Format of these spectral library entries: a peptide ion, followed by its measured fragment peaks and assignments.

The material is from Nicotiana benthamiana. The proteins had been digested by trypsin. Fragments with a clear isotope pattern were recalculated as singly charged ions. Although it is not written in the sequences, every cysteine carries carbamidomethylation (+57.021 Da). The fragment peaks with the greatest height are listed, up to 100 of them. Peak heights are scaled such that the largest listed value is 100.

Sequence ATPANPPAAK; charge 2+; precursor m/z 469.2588
100.076: I = 12
102.055: I = 4
110.060: I = 3
110.072: I = 5
115.087: I = 2
116.071: I = 1
127.087: I = 5
129.102: I = 16 (y1-H2O)
130.086: I = 6 (y1-NH3)
136.076: I = 5
141.102: I = 20 (int. PA-CO)
145.097: I = 22 (a2)
147.113: I = 9 (y1)
155.081: I = 1 (b2-H2O)
157.108: I = 2
158.092: I = 3
169.097: I = 28 (int. PA)
171.076: I = 1
171.113: I = 1
173.092: I = 17 (b2)
175.119: I = 6
181.097: I = 2
184.108: I = 1
189.087: I = 2
209.092: I = 2
213.571: I = 7
213.577: I = 2
217.082: I = 1
218.150: I = 3 (y2)
240.134: I = 1 (int. PAA)
252.134: I = 1 (b3-H2O)
255.145: I = 1
266.150: I = 1 (int. PPA)
283.140: I = 21 (int. PAN)
288.203: I = 2
337.187: I = 3 (int. PPAA)
355.197: I = 4
380.192: I = 3 (int. PANP)
386.240: I = 5 (y4)
394.171: I = 1
427.183: I = 1
451.229: I = 1
454.738: I = 1
461.230: I = 4
465.282: I = 4
473.282: I = 1
483.293: I = 54 (y5)
531.256: I = 3
548.282: I = 3 (int. PANPPA)
579.325: I = 1
580.307: I = 4 (y6-NH3)
597.335: I = 38 (y6)
602.293: I = 5
619.320: I = 5
636.329: I = 1
668.373: I = 29 (y7)
679.341: I = 3
720.440: I = 1
736.374: I = 1
764.370: I = 3
765.425: I = 100 (y8)
767.332: I = 1
782.378: I = 2
907.435: I = 1
919.498: I = 2
938.480: I = 49
Confidence: 99%

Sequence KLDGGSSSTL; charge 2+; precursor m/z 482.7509
101.108: I = 1 (a1)
102.055: I = 2
110.072: I = 4
115.051: I = 1 (int. GG)
120.081: I = 1
125.071: I = 7
129.066: I = 1
129.102: I = 33
130.086: I = 2
132.102: I = 100 (y1)
133.061: I = 1
133.076: I = 4
136.076: I = 10
139.050: I = 3
143.082: I = 4
147.113: I = 2
153.066: I = 5
157.134: I = 1
158.093: I = 1
158.118: I = 1
161.092: I = 3 (int. ST-CO)
169.134: I = 2
171.077: I = 5 (int. ST-H2O)
171.113: I = 1
171.149: I = 1
175.119: I = 4
185.165: I = 2
187.144: I = 4
189.087: I = 6 (int. ST)
197.165: I = 3
199.108: I = 1
201.123: I = 2 (int. LD-CO)
213.644: I = 5
213.657: I = 5
213.663: I = 6
213.670: I = 1
215.139: I = 10 (y2-H2O)
226.082: I = 1
229.118: I = 1 (int. LD)
233.150: I = 42 (y2)
238.155: I = 2
240.134: I = 1
242.186: I = 4 (b2)
258.109: I = 2
271.104: I = 1
284.160: I = 26
285.140: I = 1
299.099: I = 1
301.223: I = 1
317.109: I = 2 (int. DGGS)
320.182: I = 1 (y3)
339.203: I = 2 (b3-H2O)
339.664: I = 1
357.213: I = 5 (b3)
367.234: I = 1
368.120: I = 1
385.195: I = 2
386.131: I = 5
399.193: I = 1
404.142: I = 3
430.194: I = 1
455.153: I = 1
471.256: I = 5 (b5)
473.164: I = 2
491.173: I = 2
499.215: I = 2
522.267: I = 1
540.278: I = 5 (b6-H2O)
556.200: I = 1
558.289: I = 12 (b6)
574.210: I = 3
592.222: I = 2
609.300: I = 5
617.325: I = 5 (a7)
627.310: I = 12 (b7-H2O)
645.320: I = 25 (b7)
669.288: I = 1
678.322: I = 2
686.348: I = 2
687.295: I = 3
696.331: I = 15
704.358: I = 4 (a8)
714.342: I = 47 (b8-H2O)
732.353: I = 28 (b8)
771.363: I = 1
779.369: I = 2
780.354: I = 1
787.397: I = 3
789.376: I = 2
797.379: I = 14
800.380: I = 2
805.406: I = 7 (a9)
815.390: I = 34 (b9-H2O)
833.401: I = 41 (b9)
928.473: I = 10
Confidence: 99%